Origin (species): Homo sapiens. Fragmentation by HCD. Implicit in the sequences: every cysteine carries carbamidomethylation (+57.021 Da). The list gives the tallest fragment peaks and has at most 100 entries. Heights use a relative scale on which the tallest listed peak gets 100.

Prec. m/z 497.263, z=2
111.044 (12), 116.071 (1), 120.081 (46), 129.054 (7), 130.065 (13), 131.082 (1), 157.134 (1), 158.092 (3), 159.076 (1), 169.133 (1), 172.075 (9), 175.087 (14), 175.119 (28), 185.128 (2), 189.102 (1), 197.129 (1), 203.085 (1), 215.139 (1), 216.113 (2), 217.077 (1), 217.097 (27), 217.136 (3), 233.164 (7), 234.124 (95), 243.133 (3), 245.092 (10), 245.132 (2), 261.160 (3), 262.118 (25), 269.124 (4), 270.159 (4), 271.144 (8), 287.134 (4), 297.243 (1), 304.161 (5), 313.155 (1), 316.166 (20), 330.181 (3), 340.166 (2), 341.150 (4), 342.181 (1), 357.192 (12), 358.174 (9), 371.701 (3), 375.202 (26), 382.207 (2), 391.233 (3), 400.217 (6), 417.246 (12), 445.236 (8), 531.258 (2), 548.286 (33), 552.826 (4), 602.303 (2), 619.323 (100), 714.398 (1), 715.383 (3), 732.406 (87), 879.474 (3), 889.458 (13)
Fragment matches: 619.323 (y5), 234.124 (a2), 732.406 (y6), 120.081 (imm F), 548.286 (y4), 175.119 (y1), 375.202 (b3), 262.118 (b2), 316.166 (int. LAM), 357.192 (b3-H2O), 417.246 (y3), 245.092 (b2-NH3), 358.174 (b3-NH3), 233.164 (int. FL-CO), 400.217 (y3-NH3), 304.161 (y2), 287.134 (y2-NH3), 243.133 (int. LE), 261.160 (int. FL), 217.136 (int. ML-CO), 158.092 (y1-NH3), 715.383 (y6-NH3), 879.474 (y7), 531.258 (y4-NH3), 245.132 (int. ML), 185.128 (int. LA), 215.139 (int. LE-CO), 157.134 (int. LA-CO), 203.085 (int. AM), 714.398 (y6-H2O)
Proposed peptides:
* NFLAMLER [confident, 99%]
Modifications: none
Formula: C44H72N12O12S
Calculated monoisotopic mass: 992.5113 Da
Explained intensity: 78%
Bonds covered: 7 of 7
From protein: Protein N-lysine methyltransferase METTL21A (METTL21A, Q8WXB1)
Protein positions: 182-189
Taxon: Homo sapiens
Precursor neutral mass: 992.511 Da
Stretches of unproven order: none